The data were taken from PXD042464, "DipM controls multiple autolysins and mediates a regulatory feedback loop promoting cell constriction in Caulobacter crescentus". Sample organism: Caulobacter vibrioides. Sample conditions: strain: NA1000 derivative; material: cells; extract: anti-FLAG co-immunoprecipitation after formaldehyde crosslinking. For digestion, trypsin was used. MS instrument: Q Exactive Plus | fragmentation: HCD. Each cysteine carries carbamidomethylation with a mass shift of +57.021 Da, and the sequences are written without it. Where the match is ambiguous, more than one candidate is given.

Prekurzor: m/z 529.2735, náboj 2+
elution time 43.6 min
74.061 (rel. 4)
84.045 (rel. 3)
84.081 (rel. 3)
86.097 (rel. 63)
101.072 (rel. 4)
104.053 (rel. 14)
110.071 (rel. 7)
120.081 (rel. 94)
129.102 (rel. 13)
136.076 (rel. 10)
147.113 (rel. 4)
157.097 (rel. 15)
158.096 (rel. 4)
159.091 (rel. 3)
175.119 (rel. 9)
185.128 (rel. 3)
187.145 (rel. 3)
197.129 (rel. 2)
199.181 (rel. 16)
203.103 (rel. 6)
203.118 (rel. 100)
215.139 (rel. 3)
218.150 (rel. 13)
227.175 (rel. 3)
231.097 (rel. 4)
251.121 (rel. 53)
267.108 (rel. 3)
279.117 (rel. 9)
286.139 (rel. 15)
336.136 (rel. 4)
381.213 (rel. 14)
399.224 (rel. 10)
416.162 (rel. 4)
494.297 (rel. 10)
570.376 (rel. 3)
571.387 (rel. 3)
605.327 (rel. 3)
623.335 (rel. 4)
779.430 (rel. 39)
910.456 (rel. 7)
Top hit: FMGVELYAK (confidence 0.99)
Modifications: none
Calculated monoisotopic mass: 1056.5314 Da
Precursor mass error: +1.0 ppm
Explained intensity: 67%
Bond coverage: 7 of 8
From protein: D-3-phosphoglycerate dehydrogenase (CCNA_03322, A0A0H3CCT7)
Residues: 135-143
Protein's organism: Caulobacter vibrioides
Stretches of unproven order: F1-M2
Peak identities:
74.061 (rel. 4) "?"
84.045 (rel. 3) "imm(E-H2O)"
84.081 (rel. 3) "imm(K-NH3)"
86.097 (rel. 63) "imm(L/I)"
101.072 (rel. 4) "?"
104.053 (rel. 14) "imm(M)"
110.071 (rel. 7) "?"
120.081 (rel. 94) "imm(F)"
129.102 (rel. 13) "y_1-H2O"
136.076 (rel. 10) "imm(Y)"
147.113 (rel. 4) "y_1"
157.097 (rel. 15) "internal GV"
158.096 (rel. 4) "?"
159.091 (rel. 3) "?"
175.119 (rel. 9) "?"
185.128 (rel. 3) "?"
187.145 (rel. 3) "?"
197.129 (rel. 2) "?"
199.181 (rel. 16) "?"
203.103 (rel. 6) "?"
203.118 (rel. 100) "?"
215.139 (rel. 3) "?"
218.150 (rel. 13) "y_2"
227.175 (rel. 3) "?"
231.097 (rel. 4) "?"
251.121 (rel. 53) "a_2"
267.108 (rel. 3) "?"
279.117 (rel. 9) "b_2"
286.139 (rel. 15) "internal GVE"
336.136 (rel. 4) "b_3"
381.213 (rel. 14) "y_3"
399.224 (rel. 10) "internal GVEL"
416.162 (rel. 4) "?"
494.297 (rel. 10) "y_4"
570.376 (rel. 3) "?"
571.387 (rel. 3) "?"
605.327 (rel. 3) "y_5-H2O"
623.335 (rel. 4) "y_5"
779.430 (rel. 39) "y_7"
910.456 (rel. 7) "?"